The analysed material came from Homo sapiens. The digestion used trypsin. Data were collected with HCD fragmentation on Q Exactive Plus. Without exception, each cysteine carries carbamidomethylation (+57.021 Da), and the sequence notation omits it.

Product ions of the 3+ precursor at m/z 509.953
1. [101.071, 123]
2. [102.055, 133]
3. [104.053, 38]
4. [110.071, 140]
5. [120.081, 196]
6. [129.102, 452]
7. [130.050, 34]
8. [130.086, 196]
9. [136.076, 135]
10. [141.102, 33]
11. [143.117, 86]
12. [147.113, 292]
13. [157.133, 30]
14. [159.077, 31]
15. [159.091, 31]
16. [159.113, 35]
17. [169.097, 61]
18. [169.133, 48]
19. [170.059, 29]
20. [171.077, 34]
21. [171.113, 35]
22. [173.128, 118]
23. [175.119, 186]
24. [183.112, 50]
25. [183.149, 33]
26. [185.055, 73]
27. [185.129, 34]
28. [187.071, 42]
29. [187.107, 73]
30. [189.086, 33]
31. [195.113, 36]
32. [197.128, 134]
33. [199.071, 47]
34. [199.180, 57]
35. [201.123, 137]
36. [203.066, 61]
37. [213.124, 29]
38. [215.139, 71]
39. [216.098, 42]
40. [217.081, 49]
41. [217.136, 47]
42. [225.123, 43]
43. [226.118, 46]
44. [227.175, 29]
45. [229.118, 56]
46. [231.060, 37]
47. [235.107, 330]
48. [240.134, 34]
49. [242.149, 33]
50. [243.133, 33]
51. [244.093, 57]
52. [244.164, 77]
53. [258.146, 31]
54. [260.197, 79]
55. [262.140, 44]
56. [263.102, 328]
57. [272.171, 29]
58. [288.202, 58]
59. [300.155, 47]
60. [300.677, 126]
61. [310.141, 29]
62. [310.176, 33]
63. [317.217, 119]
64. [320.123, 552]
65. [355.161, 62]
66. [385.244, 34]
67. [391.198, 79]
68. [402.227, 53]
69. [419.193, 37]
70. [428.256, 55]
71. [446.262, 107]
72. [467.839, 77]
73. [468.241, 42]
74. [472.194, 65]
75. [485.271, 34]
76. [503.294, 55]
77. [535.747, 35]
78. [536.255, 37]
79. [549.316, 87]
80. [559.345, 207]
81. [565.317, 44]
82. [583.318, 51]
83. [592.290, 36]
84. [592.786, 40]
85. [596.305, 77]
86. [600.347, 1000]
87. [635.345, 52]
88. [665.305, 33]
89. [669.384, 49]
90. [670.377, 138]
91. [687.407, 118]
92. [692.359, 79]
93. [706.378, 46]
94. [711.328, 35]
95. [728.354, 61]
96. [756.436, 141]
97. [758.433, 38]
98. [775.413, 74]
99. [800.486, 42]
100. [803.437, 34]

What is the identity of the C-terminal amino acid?
Lysine, K.

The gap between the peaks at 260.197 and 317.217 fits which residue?
The residue matching the gap of 57.020 is glycine (G), residue mass 57.021.

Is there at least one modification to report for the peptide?
None to report.

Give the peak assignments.
y1 +K	147.113
y2 +L	260.197
y3 +G	317.217
y3^2	159.113
y4 +E	446.262
y5 +L	559.345
y6 +Q	687.407
y7 +L	800.486
b2 +NE	244.093
b4 +KL	485.271
b6 +DQ	728.354
y1-H2O	129.102
y1-NH3	130.086
y6-NH3	670.377
b3-NH3	355.161
b4-NH3	468.241
b6-NH3	711.328
a2	216.098
Imm-Q	101.071
Imm-E	102.055

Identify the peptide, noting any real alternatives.
NEKLDQLQLEGLK, probability 99%

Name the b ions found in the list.
b2, b4 and b6.